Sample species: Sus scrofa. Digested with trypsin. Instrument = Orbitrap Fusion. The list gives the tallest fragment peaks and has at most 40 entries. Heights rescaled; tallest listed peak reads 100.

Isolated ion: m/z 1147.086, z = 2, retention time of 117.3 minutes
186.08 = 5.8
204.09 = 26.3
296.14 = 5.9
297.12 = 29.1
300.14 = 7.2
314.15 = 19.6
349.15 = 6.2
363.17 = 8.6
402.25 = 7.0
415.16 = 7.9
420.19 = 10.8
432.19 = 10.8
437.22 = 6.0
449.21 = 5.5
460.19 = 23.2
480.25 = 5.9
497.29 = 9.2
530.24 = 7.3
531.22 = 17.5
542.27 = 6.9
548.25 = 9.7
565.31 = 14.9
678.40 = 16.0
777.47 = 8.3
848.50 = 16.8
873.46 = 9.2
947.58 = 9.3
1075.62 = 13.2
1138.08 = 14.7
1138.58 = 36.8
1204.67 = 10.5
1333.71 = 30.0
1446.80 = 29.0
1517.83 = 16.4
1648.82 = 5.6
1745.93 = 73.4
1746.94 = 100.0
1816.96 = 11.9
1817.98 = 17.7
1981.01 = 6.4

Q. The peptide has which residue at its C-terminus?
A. R, arginine.

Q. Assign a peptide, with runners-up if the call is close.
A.
#1 QGQYAPMAIEEQVAVIYAGVR (99%)

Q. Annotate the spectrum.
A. 296.14 is b3-H2O, 297.12 is b3-NH3, 300.14 is int. APM, 314.15 is b3, 349.15 is int. GQY, 402.25 is y4, 420.19 is int. GQYA, 460.19 is b4-NH3, 530.24 is b5-H2O, 531.22 is b5-NH3, 542.27 is int. PMAIE, 548.25 is b5, 565.31 is y5, 678.40 is y6, 777.47 is y7, 848.50 is y8, 873.46 is y16++, 947.58 is y9, 1075.62 is y10, 1138.08 is parent-H2O++, 1138.58 is parent-NH3++, 1204.67 is y11, 1333.71 is y12, 1446.80 is y13, 1517.83 is y14, 1745.93 is y16, 1746.94 is y16 iso1, 1816.96 is y17, 1817.98 is y17 iso1

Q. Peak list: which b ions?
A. b3 and b5.

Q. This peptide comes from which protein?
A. ATP synthase F(1) complex subunit alpha, mitochondrial (ATP5F1A, P80021), residues 473 to 493 (other genes whose proteins hold it: 5).

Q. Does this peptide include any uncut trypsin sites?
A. None present.